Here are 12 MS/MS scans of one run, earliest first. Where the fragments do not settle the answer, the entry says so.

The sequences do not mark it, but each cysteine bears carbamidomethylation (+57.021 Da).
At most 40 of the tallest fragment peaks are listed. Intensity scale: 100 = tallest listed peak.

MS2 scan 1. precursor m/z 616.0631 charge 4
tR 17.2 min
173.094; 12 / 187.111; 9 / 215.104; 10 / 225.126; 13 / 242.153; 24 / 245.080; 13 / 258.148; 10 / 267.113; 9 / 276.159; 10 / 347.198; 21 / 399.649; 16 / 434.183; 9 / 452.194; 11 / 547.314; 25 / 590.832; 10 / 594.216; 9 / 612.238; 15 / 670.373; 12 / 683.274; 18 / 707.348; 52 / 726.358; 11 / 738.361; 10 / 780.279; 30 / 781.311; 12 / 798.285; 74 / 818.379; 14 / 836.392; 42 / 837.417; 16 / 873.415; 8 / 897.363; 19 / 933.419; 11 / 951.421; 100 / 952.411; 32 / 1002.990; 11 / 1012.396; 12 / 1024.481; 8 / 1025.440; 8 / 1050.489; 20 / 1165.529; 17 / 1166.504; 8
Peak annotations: 670.373 (y5), 1024.481 (y17++), 242.153 (b2 +LQ), 258.148 (y2-NH3), 225.126 (b2-NH3)
ID: LQTASDESYKDPTNIQSK(+43.01)HQK
Probability correct: 20%
Runners-up: LQTASDESYK(+43.01)DPTNIQSKHQK (5%); LQTASDESYKDPTNIQSKHQK(+43.01) (5%); something else (70%)
These differ only in where the modification sits.
Measured neutral mass: 2460.223 Da

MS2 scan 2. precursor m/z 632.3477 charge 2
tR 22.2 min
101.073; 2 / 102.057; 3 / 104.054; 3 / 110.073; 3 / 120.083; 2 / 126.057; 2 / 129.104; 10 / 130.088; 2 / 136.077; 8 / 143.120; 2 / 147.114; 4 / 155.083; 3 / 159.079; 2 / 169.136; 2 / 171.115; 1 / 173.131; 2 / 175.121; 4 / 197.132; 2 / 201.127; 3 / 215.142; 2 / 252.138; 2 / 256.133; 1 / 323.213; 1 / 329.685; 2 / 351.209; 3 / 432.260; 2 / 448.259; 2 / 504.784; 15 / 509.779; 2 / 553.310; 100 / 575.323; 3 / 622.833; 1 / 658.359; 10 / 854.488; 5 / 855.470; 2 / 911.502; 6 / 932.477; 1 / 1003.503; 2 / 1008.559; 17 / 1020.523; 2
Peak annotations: 175.121 (y1 +R), 432.260 (y4 +GSI), 658.359 (y6 +PE), 329.685 (y6++), 854.488 (y8 +PV), 911.502 (y9 +G), 1008.559 (y10 +P), 504.784 (y10++), 553.310 (y11++ +P), 159.079 (b2 +SA), 256.133 (b3 +P), 155.083 (int. PG), 169.136 (int. PV-CO), 173.131 (int. SI-CO), 197.132 (int. PV), 201.127 (int. SI), 252.138 (int. PPG), 351.209 (int. PGPV), 448.259 (int. PPGPV), 102.057 (imm. E)
ID: SAPPGPVPEGSIR
Probability correct: 99%
PTMs: none; Organism: Homo sapiens; Measured neutral mass: 1262.681 Da; Order taken from the database: S1-A2, P6-V7, P8-E9, G10-I12

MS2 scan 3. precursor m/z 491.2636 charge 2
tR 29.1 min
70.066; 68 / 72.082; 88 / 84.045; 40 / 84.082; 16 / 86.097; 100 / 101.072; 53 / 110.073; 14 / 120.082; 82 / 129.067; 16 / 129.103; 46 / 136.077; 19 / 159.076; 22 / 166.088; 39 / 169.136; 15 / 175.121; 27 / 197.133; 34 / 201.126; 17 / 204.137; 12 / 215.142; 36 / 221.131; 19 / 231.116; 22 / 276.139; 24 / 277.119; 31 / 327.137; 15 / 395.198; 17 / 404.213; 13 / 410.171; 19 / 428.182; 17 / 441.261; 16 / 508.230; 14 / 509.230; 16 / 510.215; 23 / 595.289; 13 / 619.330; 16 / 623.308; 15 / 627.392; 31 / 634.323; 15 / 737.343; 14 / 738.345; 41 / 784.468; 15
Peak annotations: 204.137 (y2 +GK), 404.213 (y4 +AE), 634.323 (y6 +VM), 129.103 (y1-H2O), 231.116 (b2-H2O), 221.131 (a2), 72.082 (imm. V), 84.045 (imm. E-H2O), 84.082 (imm. K-NH3), 120.082 (imm. F)
ID: FTVVMAEGK
Probability correct: 50%
Runners-up: something else (50%)
Measured neutral mass: 980.513 Da

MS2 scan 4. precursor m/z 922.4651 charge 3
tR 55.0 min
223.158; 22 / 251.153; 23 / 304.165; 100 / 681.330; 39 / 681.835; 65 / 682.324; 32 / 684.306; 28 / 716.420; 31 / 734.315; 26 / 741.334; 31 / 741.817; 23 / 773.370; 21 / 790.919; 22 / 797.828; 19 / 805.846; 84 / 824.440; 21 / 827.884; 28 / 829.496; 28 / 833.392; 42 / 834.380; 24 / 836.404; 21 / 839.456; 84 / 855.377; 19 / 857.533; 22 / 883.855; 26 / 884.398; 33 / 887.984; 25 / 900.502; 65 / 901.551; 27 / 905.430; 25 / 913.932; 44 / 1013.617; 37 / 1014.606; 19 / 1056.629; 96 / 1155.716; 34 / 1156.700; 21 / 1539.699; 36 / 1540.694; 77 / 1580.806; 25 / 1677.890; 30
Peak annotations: 716.420 (y5), 829.496 (y6 +I), 1056.629 (y9 +GVA), 1155.716 (y10 +V), 251.153 (b2 +HI), 734.315 (b6), 833.392 (b7 +V), 684.306 (b11++), 741.334 (b12++ +N), 805.846 (b13++ +E), 855.377 (b14++ +V), 223.158 (a2)
ID: HIDCAHVYQNENEVGVAIQEK(+43.01)LR
Probability correct: 40%
Runners-up: something else (60%)
Measured neutral mass: 2764.373 Da

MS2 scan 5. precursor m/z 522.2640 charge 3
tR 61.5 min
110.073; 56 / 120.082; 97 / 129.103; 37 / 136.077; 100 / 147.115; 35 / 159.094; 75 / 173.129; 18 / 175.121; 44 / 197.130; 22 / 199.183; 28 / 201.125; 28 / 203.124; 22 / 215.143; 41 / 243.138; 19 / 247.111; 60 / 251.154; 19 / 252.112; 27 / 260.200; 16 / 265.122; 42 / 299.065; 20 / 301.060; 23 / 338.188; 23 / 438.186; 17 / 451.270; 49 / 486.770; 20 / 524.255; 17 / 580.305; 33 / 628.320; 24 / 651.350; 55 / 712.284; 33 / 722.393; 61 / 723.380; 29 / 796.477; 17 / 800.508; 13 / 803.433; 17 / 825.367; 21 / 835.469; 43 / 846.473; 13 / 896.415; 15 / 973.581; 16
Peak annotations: 175.121 (y1 +R), 338.188 (y2 +Y), 451.270 (y3 +L), 580.305 (y4 +E), 651.350 (y5 +A), 722.393 (y6 +A), 835.469 (y7 +L), 486.770 (y8++ +H), 628.320 (y10-NH3++), 712.284 (b5-H2O), 825.367 (b6-H2O), 896.415 (b7-H2O), 265.122 (a2), 215.143 (int. EL-CO), 243.138 (int. EL), 251.154 (int. HL), 252.112 (int. NH), 110.073 (imm. H), 136.077 (imm. Y), 159.094 (imm. W)
ID: EYWNHLAAELYR
Probability correct: 99%
PTMs: none; Organism: Homo sapiens; Measured neutral mass: 1563.770 Da; Order taken from the database: E1-N4

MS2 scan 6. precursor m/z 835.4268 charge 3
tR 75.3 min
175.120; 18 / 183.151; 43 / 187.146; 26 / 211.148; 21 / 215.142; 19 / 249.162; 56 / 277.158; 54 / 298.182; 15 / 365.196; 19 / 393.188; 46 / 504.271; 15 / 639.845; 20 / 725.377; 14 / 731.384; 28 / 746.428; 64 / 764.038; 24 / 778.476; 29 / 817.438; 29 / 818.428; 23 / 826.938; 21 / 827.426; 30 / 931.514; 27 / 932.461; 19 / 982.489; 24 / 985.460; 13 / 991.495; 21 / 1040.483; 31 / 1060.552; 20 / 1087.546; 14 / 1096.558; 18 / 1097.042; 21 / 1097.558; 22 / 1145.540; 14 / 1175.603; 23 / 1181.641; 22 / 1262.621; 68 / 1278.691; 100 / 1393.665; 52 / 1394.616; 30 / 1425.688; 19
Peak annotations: 504.271 (y4), 731.384 (y6 +NI), 1040.483 (y18++), 1097.042 (y19++ +L), 1145.540 (y20++ +P), 764.038 (y20+++), 215.142 (b2 +IT), 991.495 (y18-H3PO4++), 1096.558 (y20-H3PO4++), 187.146 (a2)
ID: ITPLSLQTQGSSHET(+79.97)LNIVEEK
Probability correct: 20%
Runners-up: ITPLSLQTQGSS(+79.97)HETLNIVEEK (20%); ITPLSLQTQGS(+79.97)SHETLNIVEEK (10%); something else (50%)
These differ only in where the modification sits.
Measured neutral mass: 2503.259 Da

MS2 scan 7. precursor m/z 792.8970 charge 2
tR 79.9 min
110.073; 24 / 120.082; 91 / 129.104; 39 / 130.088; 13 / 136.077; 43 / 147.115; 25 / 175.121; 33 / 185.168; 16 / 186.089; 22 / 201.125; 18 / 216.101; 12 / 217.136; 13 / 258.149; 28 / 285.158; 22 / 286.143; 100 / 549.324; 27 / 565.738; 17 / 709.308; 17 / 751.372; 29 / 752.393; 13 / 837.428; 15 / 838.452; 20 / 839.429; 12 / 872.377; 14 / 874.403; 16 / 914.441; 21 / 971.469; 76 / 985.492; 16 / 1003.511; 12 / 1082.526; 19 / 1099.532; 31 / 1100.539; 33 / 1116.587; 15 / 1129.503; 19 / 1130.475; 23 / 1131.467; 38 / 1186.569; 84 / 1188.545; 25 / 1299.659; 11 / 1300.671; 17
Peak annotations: 175.121 (y1 +R), 549.324 (y4 +FIN), 751.372 (y6 +SD), 914.441 (y7 +Y), 971.469 (y8 +G), 1099.532 (y9 +Q), 1186.569 (y10 +S), 1299.659 (y11 +L), 286.143 (b3 +DGL), 258.149 (a3), 186.089 (int. QG), 201.125 (int. LS), 216.101 (int. SQ), 120.082 (imm. F), 136.077 (imm. Y), 1100.539 (y9 isotope), 1300.671 (y11 isotope)
ID: DGLLSQGYSDFINR
Probability correct: 99%
PTMs: none; Organism: Homo sapiens; Measured neutral mass: 1583.779 Da; Order taken from the database: D1-L3, S9-D10, F11-N13

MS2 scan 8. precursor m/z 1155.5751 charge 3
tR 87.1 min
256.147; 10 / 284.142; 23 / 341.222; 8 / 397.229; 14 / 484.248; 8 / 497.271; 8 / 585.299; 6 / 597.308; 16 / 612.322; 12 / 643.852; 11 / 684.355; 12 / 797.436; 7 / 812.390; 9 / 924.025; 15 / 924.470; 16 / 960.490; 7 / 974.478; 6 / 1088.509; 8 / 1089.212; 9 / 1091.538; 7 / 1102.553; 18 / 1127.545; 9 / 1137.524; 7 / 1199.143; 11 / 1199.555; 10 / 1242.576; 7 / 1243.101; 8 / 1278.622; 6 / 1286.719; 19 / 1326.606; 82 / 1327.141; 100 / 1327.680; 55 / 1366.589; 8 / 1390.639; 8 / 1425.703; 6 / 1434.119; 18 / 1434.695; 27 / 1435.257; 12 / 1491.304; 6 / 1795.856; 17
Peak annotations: -
ID: no confident match
Measured neutral mass: 3463.703 Da

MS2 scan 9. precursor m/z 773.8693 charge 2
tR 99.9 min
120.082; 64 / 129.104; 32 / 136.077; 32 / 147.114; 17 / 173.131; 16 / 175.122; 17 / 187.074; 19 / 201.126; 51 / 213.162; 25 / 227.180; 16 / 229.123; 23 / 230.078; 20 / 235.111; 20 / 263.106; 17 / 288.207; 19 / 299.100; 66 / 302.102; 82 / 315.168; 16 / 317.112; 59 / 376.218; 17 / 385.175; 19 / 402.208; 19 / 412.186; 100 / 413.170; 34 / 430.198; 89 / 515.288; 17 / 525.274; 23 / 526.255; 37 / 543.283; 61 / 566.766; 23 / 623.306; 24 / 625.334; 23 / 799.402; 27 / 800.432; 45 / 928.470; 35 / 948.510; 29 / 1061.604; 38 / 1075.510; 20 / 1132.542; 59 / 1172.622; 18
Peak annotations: 147.114 (y1 +K), 376.218 (y4 +ASA), 799.402 (y7 +FFE), 1075.510 (y9 +FE), 1132.542 (y10 +G), 566.766 (y10++), 623.306 (y11++ +L), 187.074 (b2 +AD), 302.102 (b3 +D), 129.104 (y1-H2O), 201.126 (y2-NH3), 120.082 (imm. F)
ID: ADDLGFEFFEASAK
Probability correct: 99%
PTMs: none; Organism: Homo sapiens; Measured neutral mass: 1545.724 Da; Order taken from the database: A1-D2, F6-E7, F8-E10, A11-A13

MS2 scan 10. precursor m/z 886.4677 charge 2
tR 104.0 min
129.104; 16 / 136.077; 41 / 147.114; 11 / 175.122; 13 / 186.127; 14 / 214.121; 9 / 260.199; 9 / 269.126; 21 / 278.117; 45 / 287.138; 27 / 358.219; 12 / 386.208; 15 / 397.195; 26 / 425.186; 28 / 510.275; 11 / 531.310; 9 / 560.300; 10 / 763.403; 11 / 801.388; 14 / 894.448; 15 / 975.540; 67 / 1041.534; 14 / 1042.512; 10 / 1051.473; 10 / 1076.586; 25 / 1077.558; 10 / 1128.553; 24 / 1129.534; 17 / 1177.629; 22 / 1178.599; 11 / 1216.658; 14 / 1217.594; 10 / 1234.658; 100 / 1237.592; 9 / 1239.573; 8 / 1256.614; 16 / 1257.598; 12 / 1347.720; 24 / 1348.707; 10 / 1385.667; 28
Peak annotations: 175.122 (y1 +R), 975.540 (y8), 1076.586 (y9 +T), 1177.629 (y10 +T), 1234.658 (y11 +G), 278.117 (b3 +GGY), 425.186 (b4 +F), 894.448 (b9), 1216.658 (y11-H2O), 397.195 (a4), 136.077 (imm. Y)
ID: GGYFIGTTPNSFELIR
Probability correct: 99%
PTMs: none; Organism: Homo sapiens; Measured neutral mass: 1770.921 Da; Order taken from the database: G1-Y3, N10-I15

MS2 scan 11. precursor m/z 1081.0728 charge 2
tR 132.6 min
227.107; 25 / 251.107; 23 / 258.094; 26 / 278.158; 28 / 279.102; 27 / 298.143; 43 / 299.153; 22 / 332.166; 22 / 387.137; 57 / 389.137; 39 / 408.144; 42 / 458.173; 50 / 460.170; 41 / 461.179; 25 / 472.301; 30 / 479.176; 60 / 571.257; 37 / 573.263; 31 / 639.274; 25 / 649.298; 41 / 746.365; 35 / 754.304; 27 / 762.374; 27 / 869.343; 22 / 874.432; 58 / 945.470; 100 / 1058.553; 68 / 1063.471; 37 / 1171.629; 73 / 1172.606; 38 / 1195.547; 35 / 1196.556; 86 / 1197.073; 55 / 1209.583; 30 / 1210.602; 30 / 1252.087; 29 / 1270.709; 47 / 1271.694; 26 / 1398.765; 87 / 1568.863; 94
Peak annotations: 472.301 (y4), 746.365 (y6 +CN), 874.432 (y7 +Q), 945.470 (y8 +A), 1058.553 (y9 +L), 1171.629 (y10 +L), 1270.709 (y11 +V), 1398.765 (y12 +Q), 1568.863 (y14 +GI), 279.102 (b2 +DY), 408.144 (b3 +E), 479.176 (b4 +A), 649.298 (b6 +IG), 762.374 (b7 +I), 461.179 (b4-H2O), 251.107 (a2)
ID: DYEAIGIQVLLAQCNPTVR as its M+1 isotope
Probability correct: 99%
PTMs: only the fixed ones; Organism: Homo sapiens; Measured neutral mass: 2160.131 Da (M+1 peak); Order taken from the database: D1-Y2, C14-N15, P16-R19

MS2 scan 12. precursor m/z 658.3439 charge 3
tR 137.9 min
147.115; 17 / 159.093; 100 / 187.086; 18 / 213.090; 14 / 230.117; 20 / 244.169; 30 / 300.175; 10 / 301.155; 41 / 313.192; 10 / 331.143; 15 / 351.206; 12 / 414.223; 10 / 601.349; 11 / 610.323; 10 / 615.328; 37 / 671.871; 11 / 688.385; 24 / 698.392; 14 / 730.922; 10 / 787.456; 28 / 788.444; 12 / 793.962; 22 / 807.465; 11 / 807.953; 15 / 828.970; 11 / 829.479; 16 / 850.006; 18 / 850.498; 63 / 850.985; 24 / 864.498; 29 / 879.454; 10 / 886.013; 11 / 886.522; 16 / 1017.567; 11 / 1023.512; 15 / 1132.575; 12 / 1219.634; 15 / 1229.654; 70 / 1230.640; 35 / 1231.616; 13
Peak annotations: 147.115 (y1 +K), 351.206 (y3 +FG), 601.349 (y5 +HL), 688.385 (y6 +S), 787.456 (y7 +V), 886.522 (y8 +V), 1017.567 (y9 +M), 1229.654 (y11 +PD), 615.328 (y11++), 671.871 (y12++ +L), 610.323 (y16+++), 331.143 (b3 +SGW), 698.392 (y13-H2O++), 213.090 (int. PD), 230.117 (int. TQ), 301.155 (int. TQA), 313.192 (int. QAL), 159.093 (imm. W)
ID: SGWTQALPDMVVSHLFGK
Probability correct: 99%
PTMs: none; Organism: Homo sapiens; Measured neutral mass: 1972.010 Da; Order taken from the database: S1-G2, T4-A6, P8-D9, H14-L15, F16-G17

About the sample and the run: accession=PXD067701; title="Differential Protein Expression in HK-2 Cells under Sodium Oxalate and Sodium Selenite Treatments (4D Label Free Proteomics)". The material is from Homo sapiens. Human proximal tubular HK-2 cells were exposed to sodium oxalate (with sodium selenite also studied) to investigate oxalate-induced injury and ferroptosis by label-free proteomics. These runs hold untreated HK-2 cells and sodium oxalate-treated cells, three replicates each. Sample conditions: strain: HK-2; material: cells. Peptides were generated by digestion with trypsin. Fragmentation: HCD; instrument: Q Exactive.